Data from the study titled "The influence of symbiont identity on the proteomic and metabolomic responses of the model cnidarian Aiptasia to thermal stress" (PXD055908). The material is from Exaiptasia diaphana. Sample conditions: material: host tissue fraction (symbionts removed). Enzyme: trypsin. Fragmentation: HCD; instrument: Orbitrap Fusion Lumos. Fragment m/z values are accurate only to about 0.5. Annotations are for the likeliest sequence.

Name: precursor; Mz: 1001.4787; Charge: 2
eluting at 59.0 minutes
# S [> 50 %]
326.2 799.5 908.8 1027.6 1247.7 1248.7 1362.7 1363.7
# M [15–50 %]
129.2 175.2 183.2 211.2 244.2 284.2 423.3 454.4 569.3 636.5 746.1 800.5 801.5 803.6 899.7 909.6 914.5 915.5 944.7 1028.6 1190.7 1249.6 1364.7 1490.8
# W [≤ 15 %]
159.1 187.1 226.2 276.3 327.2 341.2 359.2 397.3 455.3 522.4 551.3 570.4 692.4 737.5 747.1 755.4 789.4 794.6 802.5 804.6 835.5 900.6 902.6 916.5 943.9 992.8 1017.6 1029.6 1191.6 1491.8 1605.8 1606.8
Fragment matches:
175.2 y1 +R
276.3 y2 +T
423.3 y3 +F
522.4 y4 +V
636.5 y5 +N
799.5 y6 +Y
914.5 y7 +D
1027.6 y8 +L
1190.7 y9 +Y
1247.7 y10 +G
1362.7 y11 +D
1490.8 y12 +K
746.1 y12^2
1605.8 y13 +D
803.6 y13^2
908.8 y15^2 +PI
187.1 b2 +DA
284.2 b3 +P
397.3 b4 +I
755.4 b7 +DKD
899.7 y15-18^2
737.5 b7-18
159.1 a2
992.8 precursor-18^2
800.5 y6 13C
915.5 y7 13C
1028.6 y8 13C
1191.6 y9 13C
1248.7 y10 13C
1363.7 y11 13C
1491.8 y12 13C
1606.8 y13 13C
Peptide matches:
#1 DAPIDKDGYLDYNVFTR (confidence 0.99)
Explained intensity: 66% | Cleavages seen: 15 of 16 | Protein match: EF-hand domain-containing protein (A0A913XCD3) | Species: Exaiptasia diaphana | Precursor neutral mass: 2000.943 Da | Order not shown by the fragments: D1-A2